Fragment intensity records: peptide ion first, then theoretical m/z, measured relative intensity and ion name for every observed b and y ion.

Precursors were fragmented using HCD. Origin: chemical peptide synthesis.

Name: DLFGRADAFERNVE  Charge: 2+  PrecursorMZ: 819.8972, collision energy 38
148.0604;12[y1] 229.1183;55[b2]
247.1288;10[y2] 376.1867;8[b3]
423.7089;2[b8++] 433.2082;4[b4]
497.2431;1[b9++] 517.2729;36[y4]
589.3093;18[b5] 603.7968;4[y10++]
632.3074;10[y11++] 639.8149;41[b11++]
646.3155;10[y5] 660.3464;22[b6]
696.8364;26[b12++] 705.8417;23[y12++]
746.3706;7[b13++] 762.3837;100[y13++]
775.3734;67[b7] 793.3839;14[y6]
846.4105;26[b8] 864.4210;76[y7]
979.4479;21[y8] 993.4789;20[b9]
1050.4851;32[y9] 1122.5215;20[b10]

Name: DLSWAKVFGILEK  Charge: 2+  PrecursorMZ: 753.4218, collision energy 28
147.1128;32[y1] 229.1183;24[b2]
276.1554;33[y2] 316.1503;25[b3]
389.2395;36[y3] 467.2920;2[y8++]
502.2296;7[b4] 502.3235;5[y4]
502.8106;3[y9++] 559.3450;22[y5]
573.2667;20[b5] 595.8502;42[y10++]
615.8477;3[b11++] 639.3663;100[y11++]
680.3690;1[b12++] 695.9083;54[y12++]
701.3617;3[b6] 706.4134;38[y6]
800.4301;24[b7] 805.4818;44[y7]
933.5768;50[y8] 947.4985;12[b8]
1004.6139;58[y9] 1117.6040;22[b10]
1190.6932;15[y10] 1230.6881;11[b11]
1277.7252;16[y11] 1359.7307;9[b12]

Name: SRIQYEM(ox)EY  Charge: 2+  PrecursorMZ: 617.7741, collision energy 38
182.0812;44[y1] 243.1452;2[b4++]
244.1404;21[b2] 324.6768;2[b5++]
357.2245;11[b3] 458.1591;4[y3]
485.2831;64[b4] 648.3464;38[b5]
777.3890;100[b6] 924.4244;13[b7]
1053.4669;6[b8]

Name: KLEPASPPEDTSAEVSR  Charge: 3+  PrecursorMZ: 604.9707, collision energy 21
175.1190;3[y1] 262.1510;4[y2]
281.1532;3[y5++] 324.6692;6[y6++]
361.2194;10[y3] 362.2054;7[b7++]
371.2289;21[b3] 432.7065;5[y8++]
475.2531;7[b9++] 490.2620;25[y4]
532.7666;6[b10++] 539.3188;8[b5]
545.7542;6[y10++] 561.2991;38[y5]
583.2904;32[b11++] 594.2806;100[y11++]
626.3508;66[b6] 626.8064;8[b12++]
637.7966;9[y12++] 648.3311;33[y6]
662.3250;9[b13++] 721.8416;17[y14++]
726.8463;8[b14++] 749.3788;12[y7]
786.3629;6[y15++] 864.4058;15[y8]
949.4989;6[b9] 1064.5259;9[b10]
1090.5011;12[y10]

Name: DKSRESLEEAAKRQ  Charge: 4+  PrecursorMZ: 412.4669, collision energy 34
147.0764;6[y1] 216.1399;5[y3++]
244.1292;6[b2] 244.1348;6[b4++]
251.6584;18[y4++] 287.1770;36[y5++]
303.1775;19[y2] 308.6561;2[b5++]
315.5102;1[y8+++] 331.1612;1[b3]
351.6983;13[y6++] 352.1721;2[b6++]
406.1983;1[b11+++] 408.7141;20[b7++]
416.2196;12[y7++] 431.2725;45[y3]
439.5688;4[y11+++] 448.8966;1[b12+++]
468.5794;100[y12+++] 472.7616;5[y8++]
473.2354;23[b8++] 487.2623;2[b4]
500.9304;3[b13+++] 502.3096;54[y4]
511.2777;9[y13+++] 516.2776;4[y9++]
537.7567;13[b9++] 573.3467;21[y5]
580.7990;2[y10++] 616.3049;1[b5]
658.8495;1[y11++] 702.3655;21[y12++]
816.4210;4[b7] 945.4636;4[b8]
1074.5062;1[b9]

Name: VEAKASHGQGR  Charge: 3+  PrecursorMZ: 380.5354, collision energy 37
175.1190;26[y1] 229.1183;18[b2]
232.1404;13[y2] 277.6433;34[y5++]
321.1593;12[y6++] 356.6779;10[y7++]
360.1990;11[y3] 417.2205;100[y4]
420.7254;13[y8++] 554.2794;38[y5]
641.3114;64[y6] 712.3485;85[y7]
840.4435;11[y8]

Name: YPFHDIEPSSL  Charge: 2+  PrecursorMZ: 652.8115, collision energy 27
110.0706;1[H immonium] 132.1019;12[y1]
219.1339;39[y2] 261.1234;2[b2]
306.1660;4[y3] 387.1845;1[b6++]
403.2187;57[y4] 408.1918;1[b3]
451.7058;6[b7++] 500.2322;19[b8++]
522.7535;1[y9++] 532.2613;3[y5]
543.7482;7[b9++] 545.2507;4[b4]
571.2798;2[y10++] 587.2642;9[b10++]
660.2776;8[b5] 773.3617;17[b6]
897.4312;1[y8] 902.4043;100[b7]
999.4570;2[b8] 1044.4996;1[y9]
1086.4891;21[b9] 1141.5524;1[y10]
1173.5211;9[b10]

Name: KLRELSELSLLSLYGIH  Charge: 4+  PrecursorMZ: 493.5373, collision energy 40
156.0768;100[y1] 245.1264;2[y4++]
269.1608;11[y2] 301.6685;1[y5++]
320.7107;1[b5++] 326.1823;27[y3]
345.1845;1[y6++] 364.2267;2[b6++]
398.2874;1[b3] 428.7480;12[b7++]
458.2686;1[y8++] 485.2900;16[b8++]
489.2456;42[y4] 527.3300;1[b4]
528.8060;27[b9++] 585.3481;9[b10++]
602.3297;8[y5] 640.4141;4[b5]
641.8901;1[b11++] 685.4061;1[b12++]
689.3617;18[y6] 727.4461;4[b6]
802.4457;2[y7] 856.4887;13[b7]
915.5298;1[y8] 969.5728;7[b8]
1056.6047;11[b9] 1169.6888;4[b10]

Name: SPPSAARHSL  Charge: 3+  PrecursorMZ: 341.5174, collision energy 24
110.0706;1[H immonium] 132.1019;1[y1]
185.0921;13[b2] 219.1339;3[y2]
282.1448;1[b3] 292.1692;1[y5++]
327.6877;1[y6++] 356.1928;1[y3]
371.2037;5[y7++] 402.7092;2[b8++]
419.7301;100[y8++] 446.2252;1[b9++]
468.2565;11[y9++] 512.2939;1[y4]
583.3311;3[y5] 654.3682;9[y6]
741.4002;18[y7] 838.4530;1[y8]

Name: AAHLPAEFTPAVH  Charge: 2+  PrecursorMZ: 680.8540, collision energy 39
143.0815;1[b2] 156.0768;49[y1]
255.1452;11[y2] 280.1404;100[b3]
326.1823;4[y3] 345.6821;1[b7++]
393.2245;10[b4] 423.2350;23[y4]
469.7402;1[b9++] 484.7455;1[y9++]
490.2773;1[b5] 518.2665;2[b10++]
524.2827;2[y5] 561.3143;1[b6]
671.3511;1[y6] 690.3569;1[b7]
800.3937;1[y7] 837.4254;1[b8]
871.4308;1[y8] 938.4730;1[b9]
968.4836;3[y9] 1081.5676;1[y10]
1106.5629;1[b11]

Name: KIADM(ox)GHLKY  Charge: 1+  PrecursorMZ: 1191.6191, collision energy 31
242.1863;12[b2] 310.1761;16[y2]
423.2602;8[y3] 428.2504;20[b4]
560.3191;43[y4] 617.3406;45[y5]
632.3073;12[b6] 764.3760;68[y6]
769.3661;81[b7] 879.4029;15[y7]
882.4502;100[b8] 950.4400;20[y8]
1010.5452;79[b9] 1063.5240;7[y9]

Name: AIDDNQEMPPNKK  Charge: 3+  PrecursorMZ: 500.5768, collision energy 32
147.1128;7[y1] 185.1284;13[b2]
275.2078;3[y2] 292.1818;6[y5++]
300.1554;2[b3] 389.2507;2[y3]
486.3035;14[y4] 529.2253;1[b5]
543.2740;9[y9++] 583.3562;100[y5]
600.7875;8[y10++] 657.2839;2[b6]
658.3010;46[y11++] 714.3967;20[y6]
714.8430;6[y12++] 786.3264;2[b7]
843.4393;12[y7] 971.4979;2[y8]
1085.5408;1[y9]